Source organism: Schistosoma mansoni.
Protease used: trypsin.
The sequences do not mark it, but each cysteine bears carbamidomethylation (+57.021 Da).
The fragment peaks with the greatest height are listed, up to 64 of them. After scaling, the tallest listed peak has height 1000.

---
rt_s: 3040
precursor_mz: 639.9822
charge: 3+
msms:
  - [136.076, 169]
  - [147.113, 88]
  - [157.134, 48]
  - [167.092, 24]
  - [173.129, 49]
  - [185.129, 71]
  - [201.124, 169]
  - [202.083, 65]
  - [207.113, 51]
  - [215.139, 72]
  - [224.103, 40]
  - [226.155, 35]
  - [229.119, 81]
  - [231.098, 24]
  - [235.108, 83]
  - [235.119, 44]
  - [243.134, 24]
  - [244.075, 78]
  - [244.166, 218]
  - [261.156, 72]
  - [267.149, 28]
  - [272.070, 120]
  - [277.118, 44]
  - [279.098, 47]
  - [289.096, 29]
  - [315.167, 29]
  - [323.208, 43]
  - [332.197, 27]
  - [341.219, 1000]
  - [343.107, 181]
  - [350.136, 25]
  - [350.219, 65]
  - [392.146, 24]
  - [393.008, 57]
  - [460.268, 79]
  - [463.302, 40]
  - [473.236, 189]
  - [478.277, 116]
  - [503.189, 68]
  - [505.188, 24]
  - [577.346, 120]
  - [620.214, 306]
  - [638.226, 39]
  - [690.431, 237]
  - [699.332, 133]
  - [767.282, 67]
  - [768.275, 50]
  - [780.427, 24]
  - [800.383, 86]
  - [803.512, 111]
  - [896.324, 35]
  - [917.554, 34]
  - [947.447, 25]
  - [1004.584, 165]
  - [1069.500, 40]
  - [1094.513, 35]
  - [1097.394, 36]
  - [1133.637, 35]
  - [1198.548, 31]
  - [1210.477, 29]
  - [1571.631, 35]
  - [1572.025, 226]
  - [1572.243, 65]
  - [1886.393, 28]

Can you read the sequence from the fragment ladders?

The neutral mass of the precursor (m/z 639.9822, 3+) is 1916.925 Da.

Reading from the C-terminal end, the y series starts at water plus a proton (19.018):
y1 147.113: +128.095 = K
y2 244.166: +97.053 = P
y3 341.219: +97.053 = P
y4 478.277: +137.058 = H
y5 577.346: +99.069 = V
y6 690.431: +113.085 = L/I
y7 803.512: +113.081 = L/I
y8 917.554: +114.042 = N
y9 1004.584: +87.030 = S
y10 1133.637: +129.053 = E
Gap between the last y ion and the whole peptide (MH+): 784.30 = an unassigned stretch

b ladder from the N-terminus, baseline proton = 1.007:
b2 289.096: +288.089 = perhaps C(+57.02) + Q (order unknown)
b? 638.226: +349.130 = perhaps W + Y (order unknown)

From b 638.226, y 1133.637 and the neutral mass: 147.08 = F

These steps get as far as [288.089 Da][349.130 Da]FESNLLVHPPK, leaving the gaps open. Leu and Ile weigh the same, so both are written L.

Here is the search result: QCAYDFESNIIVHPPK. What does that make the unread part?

- QC[Carbamidomethyl]: calculated 288.089, observed 288.089
- AYD: calculated 349.127, observed 349.130
Whole peptide: calculated 1916.909 Da, measured 1916.925.

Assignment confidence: high, 90%
Assignments:
y1 +K	147.113
y2 +P	244.166
y3 +P	341.219
y4 +H	478.277
y5 +V	577.346
y6 +I	690.431
y7 +I	803.512
y8 +N	917.554
y9 +S	1004.584
y10 +E	1133.637
b2 +QC	289.096
b5 +AYD	638.226
y2-H2O	226.155
y3-H2O	323.208
y4-H2O	460.268
b2-NH3	272.070
b3-NH3	343.107
b4-H2O	505.188
b5-H2O	620.214
b6-H2O	767.282
b7-H2O	896.324
b9-H2O	1097.394
b10-H2O	1210.477
int. SN	202.083
int. AY-CO	207.113
int. AY	235.108
int. HP	235.119
int. FE	277.118
int. YD	279.098
int. SNI	315.167
int. AYD	350.136
int. IVH	350.219
int. DFE	392.146
int. IIVH	463.302
Imm-Y	136.076